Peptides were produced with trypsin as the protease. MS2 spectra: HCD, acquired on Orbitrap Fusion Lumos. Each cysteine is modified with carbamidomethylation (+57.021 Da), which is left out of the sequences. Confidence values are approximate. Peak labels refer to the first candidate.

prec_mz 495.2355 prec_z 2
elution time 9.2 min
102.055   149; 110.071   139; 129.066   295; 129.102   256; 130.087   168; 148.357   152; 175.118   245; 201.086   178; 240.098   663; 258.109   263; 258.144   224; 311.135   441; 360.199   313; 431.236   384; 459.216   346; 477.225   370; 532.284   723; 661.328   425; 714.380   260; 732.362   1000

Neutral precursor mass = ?
Applying (m/z − 1.00728) × 2 yields 988.456 Da.

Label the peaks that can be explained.
175.118 y1; 360.199 y3; 431.236 y4; 532.284 y5; 661.328 y6; 732.362 y7; 258.109 b2; 240.098 b2-H2O; 311.135 b3-H2O; 102.055 a1; 201.086 internal AE

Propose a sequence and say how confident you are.
EQAETAANR
P(correct): 0.99

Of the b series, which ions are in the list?
b2.

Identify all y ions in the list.
y1, y3, y4, y5, y6 and y7.